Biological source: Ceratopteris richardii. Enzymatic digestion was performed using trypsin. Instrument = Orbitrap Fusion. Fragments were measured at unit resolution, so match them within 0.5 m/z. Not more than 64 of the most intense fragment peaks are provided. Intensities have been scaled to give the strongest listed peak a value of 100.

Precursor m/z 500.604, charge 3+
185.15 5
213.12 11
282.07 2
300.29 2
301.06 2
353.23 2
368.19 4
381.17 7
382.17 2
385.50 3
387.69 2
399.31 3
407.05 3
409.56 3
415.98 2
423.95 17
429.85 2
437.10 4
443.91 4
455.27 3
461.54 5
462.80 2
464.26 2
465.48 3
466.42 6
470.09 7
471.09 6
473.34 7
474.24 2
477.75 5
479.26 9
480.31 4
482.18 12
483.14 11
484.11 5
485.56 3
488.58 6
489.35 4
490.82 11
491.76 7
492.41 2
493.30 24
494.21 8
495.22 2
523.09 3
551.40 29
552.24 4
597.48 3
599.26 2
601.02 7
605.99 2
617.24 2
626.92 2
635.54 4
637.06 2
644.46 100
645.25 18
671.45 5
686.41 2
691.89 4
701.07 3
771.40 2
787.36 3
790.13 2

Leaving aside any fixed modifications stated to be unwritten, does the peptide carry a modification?
No modifications to list.

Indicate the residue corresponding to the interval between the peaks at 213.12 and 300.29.
The step is 87.17; serine (S) has residue mass 87.03 and matches it.

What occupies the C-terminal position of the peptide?
That is arginine (R).

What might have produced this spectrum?
* VLSVVGGTGEFAHAR [confident, 99%]

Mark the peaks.
a2 at 185.15, b2 at 213.12, b3 at 300.29, b4 at 399.31, y11++ at 551.40, y13++ at 644.46, y7 at 787.36